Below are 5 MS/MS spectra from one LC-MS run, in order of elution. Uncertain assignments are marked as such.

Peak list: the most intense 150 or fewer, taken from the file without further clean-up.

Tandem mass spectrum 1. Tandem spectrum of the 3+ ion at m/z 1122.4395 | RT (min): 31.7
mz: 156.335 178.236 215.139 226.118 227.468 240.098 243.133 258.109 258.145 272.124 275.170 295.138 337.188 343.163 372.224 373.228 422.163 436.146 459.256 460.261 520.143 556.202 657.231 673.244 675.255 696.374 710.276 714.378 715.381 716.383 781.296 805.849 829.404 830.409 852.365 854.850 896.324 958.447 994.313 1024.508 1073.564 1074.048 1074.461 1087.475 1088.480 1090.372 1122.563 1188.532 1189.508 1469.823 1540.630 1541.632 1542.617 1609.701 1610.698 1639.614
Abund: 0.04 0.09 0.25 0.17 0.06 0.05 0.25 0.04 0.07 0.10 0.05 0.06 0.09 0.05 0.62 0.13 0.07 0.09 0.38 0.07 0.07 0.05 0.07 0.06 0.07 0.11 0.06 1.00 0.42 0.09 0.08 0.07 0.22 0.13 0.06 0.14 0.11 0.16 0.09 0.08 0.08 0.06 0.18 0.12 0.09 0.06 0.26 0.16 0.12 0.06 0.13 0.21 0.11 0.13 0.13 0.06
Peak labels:
275.170 y2 +QK
372.224 y3 +P
459.256 y4 +S
714.378 y7 +PSA
829.404 y8 +D
958.447 y9 +E
1188.532 y11 +TE
243.133 b2 +EL
1639.614 b15
258.145 y2-NH3
696.374 y7-H2O
1541.632 b15-H3PO4
215.139 a2
226.118 int(QP)
240.098 int(QE-H2O)
258.109 int(QE)
272.124 int(VGD)
343.163 int(PSAS)
373.228 y3 isotope
460.261 y4 isotope
715.381 y7 isotope
716.383 y7 2nd isotope
830.409 y8 isotope
Possible identities:
1) ELVGDTGS(ph)QEGDNEQPSGS(ph)ETEEDPSASPQK at M+1: 20%
2) ELVGDTGS(ph)QEGDNEQPS(ph)GSETEEDPSASPQK at M+1: 20%
3) ELVGDT(ph)GSQEGDNEQPSGS(ph)ETEEDPSASPQK at M+1: 20%
4) ELVGDT(ph)GSQEGDNEQPS(ph)GSETEEDPSASPQK at M+1: 20%
Positional isomers that this scan does not fully resolve.

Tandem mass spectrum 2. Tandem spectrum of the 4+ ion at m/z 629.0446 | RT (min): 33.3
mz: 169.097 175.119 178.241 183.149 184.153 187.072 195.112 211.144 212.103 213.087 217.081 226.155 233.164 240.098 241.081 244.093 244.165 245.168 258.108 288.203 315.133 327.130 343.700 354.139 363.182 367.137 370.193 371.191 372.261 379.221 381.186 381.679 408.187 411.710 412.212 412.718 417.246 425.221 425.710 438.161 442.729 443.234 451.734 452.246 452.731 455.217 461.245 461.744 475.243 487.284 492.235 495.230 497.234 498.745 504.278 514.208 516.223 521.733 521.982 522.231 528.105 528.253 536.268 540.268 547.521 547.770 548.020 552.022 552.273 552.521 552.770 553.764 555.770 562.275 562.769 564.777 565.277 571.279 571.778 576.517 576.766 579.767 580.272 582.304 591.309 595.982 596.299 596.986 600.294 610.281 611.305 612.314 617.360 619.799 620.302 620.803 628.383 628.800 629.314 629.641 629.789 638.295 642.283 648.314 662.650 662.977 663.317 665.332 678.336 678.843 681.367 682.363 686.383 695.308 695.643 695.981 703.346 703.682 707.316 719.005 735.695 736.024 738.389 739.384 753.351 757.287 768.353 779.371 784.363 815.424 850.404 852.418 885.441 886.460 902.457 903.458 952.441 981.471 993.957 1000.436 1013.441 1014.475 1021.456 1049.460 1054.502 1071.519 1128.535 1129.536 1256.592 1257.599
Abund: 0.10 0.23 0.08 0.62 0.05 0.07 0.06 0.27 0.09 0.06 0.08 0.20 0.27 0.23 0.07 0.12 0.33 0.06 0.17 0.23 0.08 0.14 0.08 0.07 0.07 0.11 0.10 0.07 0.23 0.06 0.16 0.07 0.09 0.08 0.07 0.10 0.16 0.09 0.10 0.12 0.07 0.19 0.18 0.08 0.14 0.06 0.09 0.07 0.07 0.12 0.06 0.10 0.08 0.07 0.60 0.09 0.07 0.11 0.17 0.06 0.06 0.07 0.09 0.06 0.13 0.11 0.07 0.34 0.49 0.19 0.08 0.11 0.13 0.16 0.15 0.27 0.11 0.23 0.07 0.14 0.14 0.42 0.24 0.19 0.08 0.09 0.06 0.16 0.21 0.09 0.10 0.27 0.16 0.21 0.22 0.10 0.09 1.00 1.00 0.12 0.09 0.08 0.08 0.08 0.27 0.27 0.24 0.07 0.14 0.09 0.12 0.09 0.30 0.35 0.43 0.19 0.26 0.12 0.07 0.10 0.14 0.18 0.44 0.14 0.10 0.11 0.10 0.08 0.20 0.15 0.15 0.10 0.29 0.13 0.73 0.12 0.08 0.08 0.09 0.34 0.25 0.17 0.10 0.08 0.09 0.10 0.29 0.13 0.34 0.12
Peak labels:
244.165 y2 +PK
372.261 y3 +K
487.284 y4 +D
681.367 y6 +GH
738.389 y7 +G
443.234 y8 2+ +F
1071.519 y10 +GE
536.268 y10 2+
1128.535 y11 +G
564.777 y11 2+
600.294 y12 2+ +A
1256.592 y13 +G
678.336 y14 2+ +V
768.353 y23 3+
576.517 y23 4+
211.144 b2 +PL
579.767 b11 2+
226.155 y2-H2O
498.745 y9-H2O 2+
1054.502 y10-NH3
555.770 y11-H2O 2+
619.799 y13-H2O 2+
620.302 b12-H2O 2+
183.149 a2
244.093 int(GGE)
367.137 int(GGHD)
381.186 int(HDK)
184.153 a2 isotope
245.168 y2 isotope
565.277 y11 2+ isotope
576.766 y23 4+ isotope
580.272 b11 2+ isotope
620.803 b12-H2O 2+ isotope
678.843 y14 2+ isotope
1129.536 y11 isotope
1257.599 y13 isotope
Possible identities:
1) PLPPS(ph)GSKDQAVGAGGEFGGHDKPK: 45%
2) PLPPSGS(ph)KDQAVGAGGEFGGHDKPK: 40%
Positional isomers that this scan does not fully resolve.

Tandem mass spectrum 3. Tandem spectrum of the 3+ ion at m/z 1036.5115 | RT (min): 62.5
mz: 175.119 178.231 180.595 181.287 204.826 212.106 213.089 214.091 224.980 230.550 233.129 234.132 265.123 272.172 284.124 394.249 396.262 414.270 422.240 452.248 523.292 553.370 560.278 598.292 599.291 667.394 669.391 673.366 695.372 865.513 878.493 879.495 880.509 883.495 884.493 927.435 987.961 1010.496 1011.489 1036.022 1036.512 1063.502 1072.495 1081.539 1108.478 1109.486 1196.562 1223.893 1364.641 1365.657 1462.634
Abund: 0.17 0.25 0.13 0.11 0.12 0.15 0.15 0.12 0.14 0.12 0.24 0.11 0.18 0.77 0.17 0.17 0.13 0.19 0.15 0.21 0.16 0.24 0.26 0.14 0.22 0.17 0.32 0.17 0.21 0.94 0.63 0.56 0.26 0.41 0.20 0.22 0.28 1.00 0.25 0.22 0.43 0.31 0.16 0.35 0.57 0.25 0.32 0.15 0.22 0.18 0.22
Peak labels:
175.119 y1 +R
272.172 y2 +P
1108.478 y12
1462.634 y16
414.270 b4
669.391 b7 +PSA
865.513 b9 +PV
599.291 y7-H3PO4
1010.496 y12-H3PO4
1081.539 y13-H3PO4
1196.562 y14-H3PO4
396.262 b4-H2O
284.124 int(PAD)
422.240 int(PGPGL)
452.248 int(PSAPV)
1109.486 y12 isotope
Possible identities:
1) KATLPSAPVPGPGLETAGPADAPSGAVSGGGS(ph)PR at M+1: 50%
2) KATLPSAPVPGPGLETAGPADAPSGAVS(ph)GGGSPR at M+1: 40%
Positional isomers that this scan does not fully resolve.

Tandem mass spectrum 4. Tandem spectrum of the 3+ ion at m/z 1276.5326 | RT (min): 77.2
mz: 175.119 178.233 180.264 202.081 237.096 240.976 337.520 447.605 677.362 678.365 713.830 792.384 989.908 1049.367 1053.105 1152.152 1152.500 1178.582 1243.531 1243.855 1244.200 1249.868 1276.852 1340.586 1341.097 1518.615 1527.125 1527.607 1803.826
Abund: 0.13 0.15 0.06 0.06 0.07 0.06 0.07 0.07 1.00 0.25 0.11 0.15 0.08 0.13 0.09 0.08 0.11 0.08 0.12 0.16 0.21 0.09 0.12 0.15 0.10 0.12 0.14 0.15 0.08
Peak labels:
175.119 y1 +R
677.362 y5
792.384 y6 +D
713.830 y11 2+
1243.531 y20 2+
1340.586 y22 2+ +PP
1049.367 b10-H3PO4
678.365 y5 isotope
1341.097 y22 2+ isotope
Possible identities:
1) S(ph)EDTVPEAAS(ph)PPPSQGQHYFDRFSEDDPEYLR at M+1: 40%
2) SEDT(ph)VPEAAS(ph)PPPSQGQHYFDRFSEDDPEYLR at M+1: 15%
Positional isomers that this scan does not fully resolve.

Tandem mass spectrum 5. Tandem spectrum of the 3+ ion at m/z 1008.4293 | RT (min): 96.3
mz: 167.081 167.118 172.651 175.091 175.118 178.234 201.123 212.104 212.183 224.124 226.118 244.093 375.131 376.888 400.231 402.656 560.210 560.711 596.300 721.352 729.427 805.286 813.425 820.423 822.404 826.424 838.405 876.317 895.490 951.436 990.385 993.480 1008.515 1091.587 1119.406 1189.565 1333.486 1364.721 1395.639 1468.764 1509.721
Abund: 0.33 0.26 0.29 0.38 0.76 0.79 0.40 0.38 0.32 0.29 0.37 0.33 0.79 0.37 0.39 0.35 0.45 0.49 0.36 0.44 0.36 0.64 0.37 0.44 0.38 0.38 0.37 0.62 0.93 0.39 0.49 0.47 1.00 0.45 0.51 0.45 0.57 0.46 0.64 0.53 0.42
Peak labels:
721.352 y5
820.423 y6 +V
1395.639 y11
805.286 b7
876.317 b8 +A
990.385 b9 +N
1119.406 b10 +E
560.210 b10 2+
1333.486 b12-H2O
375.131 int(NEM)
560.711 b10 2+ isotope
Possible identities:
1) HS(ph)SADNLANEMTYITETEDVFYTYK at M+1: 50%
2) HSS(ph)ADNLANEMTYITETEDVFYTYK at M+1: 35%
Positional isomers that this scan does not fully resolve.

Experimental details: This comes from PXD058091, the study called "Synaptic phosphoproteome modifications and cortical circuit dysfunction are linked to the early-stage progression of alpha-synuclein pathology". Material from Mus musculus was analysed. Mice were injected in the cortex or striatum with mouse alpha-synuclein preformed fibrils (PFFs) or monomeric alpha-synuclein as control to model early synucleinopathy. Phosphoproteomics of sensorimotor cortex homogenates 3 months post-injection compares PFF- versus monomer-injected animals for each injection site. The sample: strain: C57; material: sensorimotor cortex homogenate; treatment: alpha-synuclein preformed fibrils; time: 3 months post-injection; extract: phosphopeptide enrichment (PolyMAC). Protease used: trypsin. The spectra come from Orbitrap Fusion Lumos, and fragmentation was by HCD.